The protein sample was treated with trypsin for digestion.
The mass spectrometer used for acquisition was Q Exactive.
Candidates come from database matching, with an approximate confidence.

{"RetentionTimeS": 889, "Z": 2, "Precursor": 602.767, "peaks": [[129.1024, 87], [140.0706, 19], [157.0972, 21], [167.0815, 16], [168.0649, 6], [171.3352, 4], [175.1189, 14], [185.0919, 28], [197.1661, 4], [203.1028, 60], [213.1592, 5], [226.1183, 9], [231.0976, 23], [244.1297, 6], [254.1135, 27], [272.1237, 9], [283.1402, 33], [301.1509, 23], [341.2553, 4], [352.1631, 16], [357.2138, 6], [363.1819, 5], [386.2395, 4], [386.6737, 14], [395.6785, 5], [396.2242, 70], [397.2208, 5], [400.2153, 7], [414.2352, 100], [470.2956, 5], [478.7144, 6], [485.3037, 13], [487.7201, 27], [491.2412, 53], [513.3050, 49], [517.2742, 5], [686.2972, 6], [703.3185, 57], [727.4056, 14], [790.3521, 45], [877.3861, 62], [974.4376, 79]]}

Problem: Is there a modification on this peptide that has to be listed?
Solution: The answer is no.

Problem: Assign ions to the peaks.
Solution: {"157.10": "internal PS-CO", "167.08": "internal PS-H2O", "175.12": "y1", "185.09": "internal PS", "203.10": "a2", "231.10": "b2", "254.11": "internal PSS-H2O", "272.12": "internal PSS", "352.16": "y6++", "363.18": "y3", "386.67": "y7-H2O++", "395.68": "y7++", "478.71": "y9-H2O++", "487.72": "y9++", "491.24": "y4", "686.30": "y6-NH3", "703.32": "y6", "790.35": "y7", "877.39": "y8", "974.44": "y9"}

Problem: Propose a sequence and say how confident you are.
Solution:
1) TEPSSPDQGMR (0.99)

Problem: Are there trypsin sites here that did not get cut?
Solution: No missed sites.

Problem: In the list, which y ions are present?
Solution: y1, y3, y4, y6, y7, y8 and y9.